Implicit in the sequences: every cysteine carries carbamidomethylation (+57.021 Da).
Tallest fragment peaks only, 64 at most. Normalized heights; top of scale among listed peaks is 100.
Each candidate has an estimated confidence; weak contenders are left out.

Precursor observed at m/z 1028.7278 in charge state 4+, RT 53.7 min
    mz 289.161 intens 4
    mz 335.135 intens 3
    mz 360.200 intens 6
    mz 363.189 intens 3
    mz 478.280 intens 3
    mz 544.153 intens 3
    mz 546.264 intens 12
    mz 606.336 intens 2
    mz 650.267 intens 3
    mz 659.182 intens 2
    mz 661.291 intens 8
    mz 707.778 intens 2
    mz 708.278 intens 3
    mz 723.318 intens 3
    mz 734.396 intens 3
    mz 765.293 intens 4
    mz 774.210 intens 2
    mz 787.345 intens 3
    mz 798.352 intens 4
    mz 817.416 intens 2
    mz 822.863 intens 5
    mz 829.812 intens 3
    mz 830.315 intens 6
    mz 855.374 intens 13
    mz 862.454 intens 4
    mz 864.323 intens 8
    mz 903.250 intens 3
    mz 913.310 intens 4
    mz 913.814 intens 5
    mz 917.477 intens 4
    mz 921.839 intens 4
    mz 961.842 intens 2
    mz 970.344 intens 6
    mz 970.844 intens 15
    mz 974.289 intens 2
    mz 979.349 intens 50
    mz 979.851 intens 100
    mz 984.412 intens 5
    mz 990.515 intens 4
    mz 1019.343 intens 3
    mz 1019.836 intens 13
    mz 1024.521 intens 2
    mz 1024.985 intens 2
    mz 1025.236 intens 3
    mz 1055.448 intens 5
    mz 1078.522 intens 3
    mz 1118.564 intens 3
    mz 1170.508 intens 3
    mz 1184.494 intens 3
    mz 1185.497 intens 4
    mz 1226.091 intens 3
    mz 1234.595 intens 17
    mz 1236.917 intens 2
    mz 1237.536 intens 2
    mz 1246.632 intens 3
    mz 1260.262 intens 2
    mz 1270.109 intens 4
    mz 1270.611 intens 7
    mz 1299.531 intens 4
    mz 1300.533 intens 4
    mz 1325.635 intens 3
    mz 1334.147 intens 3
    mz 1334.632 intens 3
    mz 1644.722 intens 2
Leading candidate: GNYAQNHQQQFQQAPSQPHQYEQQQQQQQQW[Trp->Kynurenin]LR [toss-up, 40%]
Observed mass: 4110.882 Da
What each peak is:
    mz 289.161 intens 4 = unassigned
    mz 335.135 intens 3 = b3
    mz 360.200 intens 6 = unassigned
    mz 363.189 intens 3 = unassigned
    mz 478.280 intens 3 = y3
    mz 544.153 intens 3 = unassigned
    mz 546.264 intens 12 = unassigned
    mz 606.336 intens 2 = y4
    mz 650.267 intens 3 = unassigned
    mz 659.182 intens 2 = unassigned
    mz 661.291 intens 8 = unassigned
    mz 707.778 intens 2 = unassigned
    mz 708.278 intens 3 = unassigned
    mz 723.318 intens 3 = unassigned
    mz 734.396 intens 3 = y5
    mz 765.293 intens 4 = unassigned
    mz 774.210 intens 2 = unassigned
    mz 787.345 intens 3 = unassigned
    mz 798.352 intens 4 = unassigned
    mz 817.416 intens 2 = unassigned
    mz 822.863 intens 5 = unassigned
    mz 829.812 intens 3 = unassigned
    mz 830.315 intens 6 = unassigned
    mz 855.374 intens 13 = unassigned
    mz 862.454 intens 4 = y6
    mz 864.323 intens 8 = unassigned
    mz 903.250 intens 3 = unassigned
    mz 913.310 intens 4 = unassigned
    mz 913.814 intens 5 = unassigned
    mz 917.477 intens 4 = unassigned
    mz 921.839 intens 4 = unassigned
    mz 961.842 intens 2 = unassigned
    mz 970.344 intens 6 = unassigned
    mz 970.844 intens 15 = unassigned
    mz 974.289 intens 2 = unassigned
    mz 979.349 intens 50 = unassigned
    mz 979.851 intens 100 = unassigned
    mz 984.412 intens 5 = unassigned
    mz 990.515 intens 4 = y7
    mz 1019.343 intens 3 = unassigned
    mz 1019.836 intens 13 = unassigned
    mz 1024.521 intens 2 = unassigned
    mz 1024.985 intens 2 = unassigned
    mz 1025.236 intens 3 = unassigned
    mz 1055.448 intens 5 = unassigned
    mz 1078.522 intens 3 = unassigned
    mz 1118.564 intens 3 = y8
    mz 1170.508 intens 3 = unassigned
    mz 1184.494 intens 3 = unassigned
    mz 1185.497 intens 4 = unassigned
    mz 1226.091 intens 3 = y19-H2O^2
    mz 1234.595 intens 17 = unassigned
    mz 1236.917 intens 2 = unassigned
    mz 1237.536 intens 2 = unassigned
    mz 1246.632 intens 3 = y9
    mz 1260.262 intens 2 = unassigned
    mz 1270.109 intens 4 = unassigned
    mz 1270.611 intens 7 = y20^2
    mz 1299.531 intens 4 = unassigned
    mz 1300.533 intens 4 = unassigned
    mz 1325.635 intens 3 = y21-H2O^2
    mz 1334.147 intens 3 = unassigned
    mz 1334.632 intens 3 = y21^2
    mz 1644.722 intens 2 = unassigned

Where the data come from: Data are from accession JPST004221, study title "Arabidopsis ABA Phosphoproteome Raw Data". Sampled organism(s): Arabidopsis thaliana. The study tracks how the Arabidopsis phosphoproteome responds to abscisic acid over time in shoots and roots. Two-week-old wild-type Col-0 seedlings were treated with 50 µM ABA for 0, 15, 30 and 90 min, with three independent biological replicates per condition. Experimental condition: strain: Col-0; genotype: wild type; material: shoot; treatment: abscisic acid (ABA); dose: 50 µM; time: 90 min; extract: phosphopeptide enrichment (HAMMOC). Digested with trypsin. Which instrument and fragmentation? Q Exactive and HCD.